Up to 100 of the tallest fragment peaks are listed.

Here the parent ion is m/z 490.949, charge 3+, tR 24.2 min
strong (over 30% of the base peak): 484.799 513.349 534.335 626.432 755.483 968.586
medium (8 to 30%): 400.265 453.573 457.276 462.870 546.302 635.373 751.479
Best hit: SNTTVGGVEILKPR 99%
Modifications: none | Elemental formula: C63H111N19O21 | Backbone bonds with an ion: 7 of 13 | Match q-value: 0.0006 | Observed mass: 1469.825 Da | Residues the ladder does not order: S1-N2, G6-V8, K12-R14
Fragment matches: y3 400.265, y9 2+ 484.799, y4 513.349, y10 2+ 534.335, y5 626.432, y12 2+ 635.373, y6 755.483, y9 968.586

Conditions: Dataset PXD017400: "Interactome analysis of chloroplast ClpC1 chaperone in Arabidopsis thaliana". The sample material stems from Arabidopsis thaliana. Digest: trypsin. The instrument was Q Exactive.